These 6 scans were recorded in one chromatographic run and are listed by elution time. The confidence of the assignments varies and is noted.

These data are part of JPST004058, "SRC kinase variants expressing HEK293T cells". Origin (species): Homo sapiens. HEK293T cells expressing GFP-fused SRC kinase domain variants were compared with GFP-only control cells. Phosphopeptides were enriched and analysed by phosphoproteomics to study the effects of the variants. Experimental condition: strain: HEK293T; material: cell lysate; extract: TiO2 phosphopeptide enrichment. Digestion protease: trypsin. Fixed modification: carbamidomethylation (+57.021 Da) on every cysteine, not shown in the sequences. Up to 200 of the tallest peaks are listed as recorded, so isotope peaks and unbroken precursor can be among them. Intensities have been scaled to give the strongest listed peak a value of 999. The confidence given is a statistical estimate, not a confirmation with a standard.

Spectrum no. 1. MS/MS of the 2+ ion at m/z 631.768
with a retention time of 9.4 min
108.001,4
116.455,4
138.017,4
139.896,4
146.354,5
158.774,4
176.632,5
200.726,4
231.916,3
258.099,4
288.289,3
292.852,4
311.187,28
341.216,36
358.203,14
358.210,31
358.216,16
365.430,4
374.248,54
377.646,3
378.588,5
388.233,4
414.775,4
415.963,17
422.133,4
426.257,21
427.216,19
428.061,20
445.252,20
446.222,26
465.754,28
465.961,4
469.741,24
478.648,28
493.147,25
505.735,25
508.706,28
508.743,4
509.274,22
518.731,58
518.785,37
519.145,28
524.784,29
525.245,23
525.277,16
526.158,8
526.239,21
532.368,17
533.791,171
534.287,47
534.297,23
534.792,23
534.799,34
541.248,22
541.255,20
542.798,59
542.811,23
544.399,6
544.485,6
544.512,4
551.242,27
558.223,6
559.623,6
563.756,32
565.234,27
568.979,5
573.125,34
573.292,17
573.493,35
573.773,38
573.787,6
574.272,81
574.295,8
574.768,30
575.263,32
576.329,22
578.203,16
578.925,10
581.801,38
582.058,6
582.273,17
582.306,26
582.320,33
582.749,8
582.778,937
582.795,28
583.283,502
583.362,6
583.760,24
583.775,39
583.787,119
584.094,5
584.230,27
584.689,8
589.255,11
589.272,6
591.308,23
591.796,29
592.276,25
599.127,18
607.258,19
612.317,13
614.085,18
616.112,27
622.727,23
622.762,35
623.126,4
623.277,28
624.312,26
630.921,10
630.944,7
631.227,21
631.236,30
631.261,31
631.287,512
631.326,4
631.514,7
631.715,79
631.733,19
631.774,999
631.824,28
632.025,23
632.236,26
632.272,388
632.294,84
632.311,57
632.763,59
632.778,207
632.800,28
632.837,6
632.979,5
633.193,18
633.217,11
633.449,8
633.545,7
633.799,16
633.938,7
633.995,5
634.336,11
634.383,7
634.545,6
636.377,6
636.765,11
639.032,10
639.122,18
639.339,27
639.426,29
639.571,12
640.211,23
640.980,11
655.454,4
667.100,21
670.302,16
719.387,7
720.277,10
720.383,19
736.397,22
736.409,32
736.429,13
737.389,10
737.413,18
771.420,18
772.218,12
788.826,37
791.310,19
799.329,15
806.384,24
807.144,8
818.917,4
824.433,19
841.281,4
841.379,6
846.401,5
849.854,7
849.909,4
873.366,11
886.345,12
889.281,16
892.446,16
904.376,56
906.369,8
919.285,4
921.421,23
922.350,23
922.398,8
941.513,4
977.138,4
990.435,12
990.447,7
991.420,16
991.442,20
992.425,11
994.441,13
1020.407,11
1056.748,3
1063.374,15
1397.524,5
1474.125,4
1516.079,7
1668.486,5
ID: RS[Phospho]PSVDS[Phospho]ARK (possible, 60%) or RSPS[Phospho]VDS[Phospho]ARK (unlikely, 30%)
Precursor neutral mass: 1261.521 Da
Annotated peaks, taking the likeliest candidate:
374.248	y3
541.248	y4
607.258	b5
889.281	b7
921.421	y8-18
922.398	y8-17
509.274	b5-98
589.255	b5-18
624.312	b6-98
791.310	b7-98
582.778	precursor-98^2+
622.762	precursor-18^2+
583.283	precursor-98^2+ 13C

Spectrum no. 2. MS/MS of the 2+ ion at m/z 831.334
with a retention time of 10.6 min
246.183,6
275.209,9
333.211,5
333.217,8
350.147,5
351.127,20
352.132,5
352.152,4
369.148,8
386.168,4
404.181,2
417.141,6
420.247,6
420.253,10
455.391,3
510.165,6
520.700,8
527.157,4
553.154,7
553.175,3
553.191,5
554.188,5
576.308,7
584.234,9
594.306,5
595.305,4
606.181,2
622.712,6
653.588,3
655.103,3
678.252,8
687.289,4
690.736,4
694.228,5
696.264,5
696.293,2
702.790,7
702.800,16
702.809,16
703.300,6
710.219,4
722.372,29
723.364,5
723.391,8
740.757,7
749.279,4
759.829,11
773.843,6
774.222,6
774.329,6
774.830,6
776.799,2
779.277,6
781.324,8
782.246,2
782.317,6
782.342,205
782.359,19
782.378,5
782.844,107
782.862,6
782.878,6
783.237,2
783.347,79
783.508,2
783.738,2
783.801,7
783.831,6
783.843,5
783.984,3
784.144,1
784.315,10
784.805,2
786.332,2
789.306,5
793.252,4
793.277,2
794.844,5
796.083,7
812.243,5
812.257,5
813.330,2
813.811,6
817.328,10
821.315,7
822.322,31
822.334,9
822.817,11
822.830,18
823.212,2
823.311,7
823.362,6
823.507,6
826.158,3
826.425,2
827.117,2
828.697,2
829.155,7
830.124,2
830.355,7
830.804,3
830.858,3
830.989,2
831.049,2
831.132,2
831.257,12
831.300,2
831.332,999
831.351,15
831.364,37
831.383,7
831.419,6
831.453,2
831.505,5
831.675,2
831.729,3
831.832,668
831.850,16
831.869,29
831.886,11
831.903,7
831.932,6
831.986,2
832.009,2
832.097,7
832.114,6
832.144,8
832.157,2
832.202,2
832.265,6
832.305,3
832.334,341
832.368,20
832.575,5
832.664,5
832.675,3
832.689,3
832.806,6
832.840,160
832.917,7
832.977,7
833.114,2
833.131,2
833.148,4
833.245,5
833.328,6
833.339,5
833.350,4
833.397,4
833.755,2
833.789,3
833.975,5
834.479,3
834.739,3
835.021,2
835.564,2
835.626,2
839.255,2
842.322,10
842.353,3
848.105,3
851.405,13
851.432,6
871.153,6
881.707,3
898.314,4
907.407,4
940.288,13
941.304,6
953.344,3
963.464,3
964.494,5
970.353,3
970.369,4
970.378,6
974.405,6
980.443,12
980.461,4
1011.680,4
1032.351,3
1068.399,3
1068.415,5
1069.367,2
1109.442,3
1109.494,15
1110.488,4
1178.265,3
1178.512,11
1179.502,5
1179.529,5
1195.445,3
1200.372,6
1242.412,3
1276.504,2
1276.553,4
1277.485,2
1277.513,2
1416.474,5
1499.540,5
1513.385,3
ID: ES[Phospho]KQECEAEASSVK (probable, 90%)
Calculated monoisotopic mass: 1660.6651 Da
Precursor neutral mass: 1660.653 Da
Annotated peaks:
246.183	y2
333.211	y3
420.247	y4
980.443	y9
1109.494	y10
553.191	b4
1242.412	b10
1416.474	b12
749.279	b13-18^2+
782.359	precursor-98^2+
822.334	precursor-18^2+
782.862	precursor-98^2+ 13C
1110.488	y10 13C

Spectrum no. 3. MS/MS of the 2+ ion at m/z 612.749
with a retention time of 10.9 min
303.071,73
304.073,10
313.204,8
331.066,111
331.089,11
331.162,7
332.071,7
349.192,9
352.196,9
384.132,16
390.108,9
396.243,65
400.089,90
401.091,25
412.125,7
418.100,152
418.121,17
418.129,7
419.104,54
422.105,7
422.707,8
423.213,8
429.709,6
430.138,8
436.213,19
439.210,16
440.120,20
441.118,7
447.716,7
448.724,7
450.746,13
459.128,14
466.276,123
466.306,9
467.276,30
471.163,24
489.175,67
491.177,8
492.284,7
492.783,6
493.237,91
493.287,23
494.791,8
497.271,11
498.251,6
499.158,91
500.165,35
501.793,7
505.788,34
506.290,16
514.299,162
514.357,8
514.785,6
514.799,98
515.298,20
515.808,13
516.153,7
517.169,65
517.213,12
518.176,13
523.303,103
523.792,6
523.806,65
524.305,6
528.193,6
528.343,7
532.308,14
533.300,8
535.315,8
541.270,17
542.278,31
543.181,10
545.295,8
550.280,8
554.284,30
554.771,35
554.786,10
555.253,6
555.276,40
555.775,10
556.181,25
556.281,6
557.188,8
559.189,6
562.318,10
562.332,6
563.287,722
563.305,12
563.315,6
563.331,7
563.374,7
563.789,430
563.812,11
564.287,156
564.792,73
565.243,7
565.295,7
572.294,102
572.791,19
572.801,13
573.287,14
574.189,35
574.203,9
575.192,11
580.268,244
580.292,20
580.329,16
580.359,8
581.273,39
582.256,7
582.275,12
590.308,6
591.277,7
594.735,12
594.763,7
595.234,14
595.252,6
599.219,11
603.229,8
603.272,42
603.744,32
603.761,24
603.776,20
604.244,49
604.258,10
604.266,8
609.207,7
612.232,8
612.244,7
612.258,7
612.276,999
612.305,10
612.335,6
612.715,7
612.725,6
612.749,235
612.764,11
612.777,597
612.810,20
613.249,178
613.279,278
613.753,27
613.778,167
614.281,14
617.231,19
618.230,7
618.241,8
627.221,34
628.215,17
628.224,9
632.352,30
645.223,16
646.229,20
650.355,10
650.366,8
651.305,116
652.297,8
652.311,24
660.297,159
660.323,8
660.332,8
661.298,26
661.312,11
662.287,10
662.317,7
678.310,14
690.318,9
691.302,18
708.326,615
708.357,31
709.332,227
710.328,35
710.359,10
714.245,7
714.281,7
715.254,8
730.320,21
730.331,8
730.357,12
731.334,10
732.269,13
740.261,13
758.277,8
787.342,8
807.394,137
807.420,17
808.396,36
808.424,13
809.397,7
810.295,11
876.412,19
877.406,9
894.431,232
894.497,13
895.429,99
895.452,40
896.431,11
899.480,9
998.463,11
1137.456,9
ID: SY[Phospho]SVGASGSSSR (confident, 99%)
Calculated monoisotopic mass: 1223.4820 Da
Precursor neutral mass: 1223.483 Da
Annotated peaks:
436.213	y4
493.237	y5
580.268	y6
651.305	y7
708.326	y8
807.394	y9
894.431	y10
447.716	y10^2+
1137.456	y11
331.066	b2
418.100	b3
517.169	b4
574.189	b5
645.223	b6
690.318	y8-18
691.302	y8-17
876.412	y10-18
400.089	b3-18
499.158	b4-18
556.181	b5-18
627.221	b6-18
714.245	b7-18
303.071	a2
390.108	a3
489.175	a4
617.231	a6
603.744	precursor-18^2+
612.749	precursor^2+
412.125	internal Y[Phospho]SV-18
430.138	internal Y[Phospho]SV
304.073	a2 13C
332.071	b2 13C
401.091	b3-18 13C
419.104	b3 13C
500.165	b4-18 13C
518.176	b4 13C
557.188	b5-18 13C
575.192	b5 13C
618.230	a6 13C
628.224	b6-18 13C
652.311	y7 13C
709.332	y8 13C
710.328	y8 13C2
808.396	y9 13C
809.397	y9 13C2
895.429	y10 13C
896.431	y10 13C2

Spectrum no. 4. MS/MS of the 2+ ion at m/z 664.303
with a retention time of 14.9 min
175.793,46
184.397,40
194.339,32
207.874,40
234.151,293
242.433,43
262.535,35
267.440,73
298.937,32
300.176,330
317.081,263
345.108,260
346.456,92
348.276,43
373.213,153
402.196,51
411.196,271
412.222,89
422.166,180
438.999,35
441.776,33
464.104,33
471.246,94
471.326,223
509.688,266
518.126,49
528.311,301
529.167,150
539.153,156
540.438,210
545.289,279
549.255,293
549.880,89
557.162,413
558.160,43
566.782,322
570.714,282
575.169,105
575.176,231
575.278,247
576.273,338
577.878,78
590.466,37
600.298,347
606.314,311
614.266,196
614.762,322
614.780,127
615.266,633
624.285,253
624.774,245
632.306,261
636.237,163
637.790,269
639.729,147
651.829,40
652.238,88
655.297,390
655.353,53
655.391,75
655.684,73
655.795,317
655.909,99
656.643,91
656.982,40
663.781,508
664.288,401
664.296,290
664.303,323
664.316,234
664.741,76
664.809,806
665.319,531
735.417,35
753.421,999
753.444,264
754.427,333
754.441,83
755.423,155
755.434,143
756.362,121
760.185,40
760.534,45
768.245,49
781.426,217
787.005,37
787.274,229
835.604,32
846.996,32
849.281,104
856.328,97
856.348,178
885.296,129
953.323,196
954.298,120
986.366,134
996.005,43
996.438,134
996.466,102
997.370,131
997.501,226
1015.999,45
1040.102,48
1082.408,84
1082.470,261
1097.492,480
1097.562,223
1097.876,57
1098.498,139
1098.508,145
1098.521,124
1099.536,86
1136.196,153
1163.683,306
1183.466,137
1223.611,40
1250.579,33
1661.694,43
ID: TETY[Phospho]PQGQPVK (confident, 98%)
Calculated monoisotopic mass: 1326.5857 Da
Precursor neutral mass: 1326.591 Da
Annotated peaks:
528.311	y5
753.421	y7
996.466	y8
1097.492	y9
549.255	y9^2+
575.176	b4
1082.408	b9
557.162	b4-18
655.297	precursor-18^2+
664.296	precursor^2+
558.160	b4-18 13C
754.427	y7 13C
755.423	y7 13C2
755.434	y7 13C2
1098.498	y9 13C

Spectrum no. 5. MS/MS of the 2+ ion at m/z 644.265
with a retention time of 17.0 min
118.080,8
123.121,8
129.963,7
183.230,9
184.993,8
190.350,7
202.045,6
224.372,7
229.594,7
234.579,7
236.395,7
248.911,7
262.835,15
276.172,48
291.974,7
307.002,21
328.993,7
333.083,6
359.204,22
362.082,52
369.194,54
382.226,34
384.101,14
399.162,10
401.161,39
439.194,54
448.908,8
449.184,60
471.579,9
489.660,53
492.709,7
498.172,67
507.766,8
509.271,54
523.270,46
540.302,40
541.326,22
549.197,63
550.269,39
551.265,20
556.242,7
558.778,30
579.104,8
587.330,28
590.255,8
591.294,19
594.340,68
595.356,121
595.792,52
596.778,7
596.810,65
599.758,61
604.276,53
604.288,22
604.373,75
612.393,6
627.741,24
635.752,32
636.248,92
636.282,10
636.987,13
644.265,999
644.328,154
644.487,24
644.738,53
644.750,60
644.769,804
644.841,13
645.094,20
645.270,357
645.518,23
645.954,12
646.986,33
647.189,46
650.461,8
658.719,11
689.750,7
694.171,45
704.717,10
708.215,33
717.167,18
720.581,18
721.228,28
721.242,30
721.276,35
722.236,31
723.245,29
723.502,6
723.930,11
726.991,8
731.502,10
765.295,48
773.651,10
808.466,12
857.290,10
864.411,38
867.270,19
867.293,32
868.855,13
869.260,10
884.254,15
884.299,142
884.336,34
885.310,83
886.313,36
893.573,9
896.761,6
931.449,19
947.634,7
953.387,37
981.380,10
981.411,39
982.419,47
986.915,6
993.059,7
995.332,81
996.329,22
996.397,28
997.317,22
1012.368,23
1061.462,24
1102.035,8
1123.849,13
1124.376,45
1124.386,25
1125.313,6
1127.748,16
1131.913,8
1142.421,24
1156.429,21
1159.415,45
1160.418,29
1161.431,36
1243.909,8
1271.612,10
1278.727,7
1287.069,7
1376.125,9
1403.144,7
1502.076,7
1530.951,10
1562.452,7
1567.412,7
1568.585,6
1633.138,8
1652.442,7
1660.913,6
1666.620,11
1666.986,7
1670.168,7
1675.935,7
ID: KFQYGNY[Phospho]CK (confident, 99%)
Calculated monoisotopic mass: 1286.5155 Da
Precursor neutral mass: 1286.515 Da
Annotated peaks:
721.242	y5
884.299	y6
1012.368	y7
1159.415	y8
276.172	b2
981.380	b7
647.189	y4-17
867.270	y6-17
995.332	y7-17
498.172	y7-17^2+
1142.421	y8-17
550.269	b4-17
1124.386	b8-17
953.387	a7
635.752	precursor-17^2+
644.265	precursor^2+
885.310	y6 13C
886.313	y6 13C2
996.329	y7-17 13C
1160.418	y8 13C
1161.431	y8 13C2

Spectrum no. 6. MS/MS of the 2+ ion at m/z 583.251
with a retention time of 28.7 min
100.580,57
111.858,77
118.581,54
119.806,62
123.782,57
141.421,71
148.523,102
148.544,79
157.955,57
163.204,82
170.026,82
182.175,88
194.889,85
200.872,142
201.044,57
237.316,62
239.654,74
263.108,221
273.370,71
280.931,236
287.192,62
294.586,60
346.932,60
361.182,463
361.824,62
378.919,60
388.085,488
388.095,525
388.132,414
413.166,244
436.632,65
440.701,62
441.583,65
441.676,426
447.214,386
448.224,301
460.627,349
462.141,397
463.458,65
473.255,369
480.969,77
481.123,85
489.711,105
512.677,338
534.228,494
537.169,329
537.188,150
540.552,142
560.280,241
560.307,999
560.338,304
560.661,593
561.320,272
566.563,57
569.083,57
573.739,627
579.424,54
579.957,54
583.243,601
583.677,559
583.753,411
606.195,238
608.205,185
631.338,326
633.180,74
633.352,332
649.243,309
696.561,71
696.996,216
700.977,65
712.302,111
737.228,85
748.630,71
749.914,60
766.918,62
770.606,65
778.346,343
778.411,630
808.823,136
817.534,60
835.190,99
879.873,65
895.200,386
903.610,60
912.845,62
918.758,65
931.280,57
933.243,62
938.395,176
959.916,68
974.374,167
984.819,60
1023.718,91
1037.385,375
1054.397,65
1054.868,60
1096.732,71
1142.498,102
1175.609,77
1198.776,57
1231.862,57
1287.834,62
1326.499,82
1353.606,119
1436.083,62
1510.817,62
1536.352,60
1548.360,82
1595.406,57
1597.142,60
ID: SGY[Phospho]FALGNEK (probable, 90%)
Calculated monoisotopic mass: 1164.4853 Da
Precursor neutral mass: 1164.487 Da
Annotated peaks:
447.214	y4
560.307	y5
631.338	y6
778.411	y7
388.095	b3
606.195	b5